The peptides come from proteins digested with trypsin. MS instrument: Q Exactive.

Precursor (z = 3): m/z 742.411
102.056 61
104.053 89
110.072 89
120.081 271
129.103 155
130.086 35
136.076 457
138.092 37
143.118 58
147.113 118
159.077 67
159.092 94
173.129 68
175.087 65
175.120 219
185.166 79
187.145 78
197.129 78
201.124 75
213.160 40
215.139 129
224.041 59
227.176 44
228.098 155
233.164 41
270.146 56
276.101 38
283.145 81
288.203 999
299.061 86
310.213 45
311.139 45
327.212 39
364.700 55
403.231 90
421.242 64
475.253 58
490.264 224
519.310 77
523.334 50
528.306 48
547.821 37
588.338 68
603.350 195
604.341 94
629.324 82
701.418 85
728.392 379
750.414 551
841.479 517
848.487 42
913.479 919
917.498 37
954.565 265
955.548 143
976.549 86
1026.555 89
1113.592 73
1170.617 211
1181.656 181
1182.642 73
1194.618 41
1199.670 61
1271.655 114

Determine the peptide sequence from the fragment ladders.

Precursor m/z 742.411 at 3+ works out to 2224.211 Da neutral mass.

y ladder, starting at 19.018 for water plus a proton, read from the C-terminus:
y1 175.120: +156.102 = R
y2 288.203: +113.083 = L/I
y3 403.231: +115.028 = D
y4 490.264: +87.033 = S
y5 603.350: +113.086 = L/I
y6 750.414: +147.064 = F
y7 913.479: +163.065 = Y
y8 1026.555: +113.076 = L/I
y9 1113.592: +87.037 = S
y10 1170.617: +57.025 = G
y11 1271.655: +101.038 = T
Whole peptide (MH+) minus the last y ion: 953.56 = a stretch of undetermined residues

b series, N-terminal residue first, counted from a proton (1.007):
b ion 629.324: +628.317 = a stretch of undetermined residues
b ion 728.392: +99.068 = V
b ion 841.479: +113.087 = L/I
b ion 954.565: +113.086 = L/I
b ion 1199.670: +245.105 = a stretch of undetermined residues

Partial sequence: [gap 628.317]VLLTGSLYFLSDLR. Read L as L or I.

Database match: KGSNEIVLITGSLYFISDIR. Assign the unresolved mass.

628.317 Da is KGSNEI, whose residues add up to 628.318.
Peptide mass: 2224.210 Da (calculated).

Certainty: high
Ions assigned:
* 175.120 = y1
* 288.203 = y2
* 403.231 = y3
* 490.264 = y4
* 603.350 = y5
* 750.414 = y6
* 913.479 = y7
* 1026.555 = y8
* 1113.592 = y9
* 1170.617 = y10
* 1271.655 = y11
* 629.324 = b6
* 728.392 = b7
* 364.700 = b7 2+
* 841.479 = b8
* 421.242 = b8 2+
* 954.565 = b9
* 528.306 = b10 2+
* 1199.670 = b12
* 519.310 = b10-H2O 2+
* 547.821 = b11-H2O 2+
* 1181.656 = b12-H2O
* 1182.642 = b12-NH3
* 159.077 = int TG
* 173.129 = int SL-CO
* 185.166 = int IV-CO
* 187.145 = int IT-CO
* 197.129 = int IT-H2O
* 201.124 = int SL
* 213.160 = int IV
* 215.139 = int IT
* 227.176 = int LI
* 283.145 = int YF-CO
* 311.139 = int YF
* 102.056 = immonium E
* 120.081 = immonium F
* 136.076 = immonium Y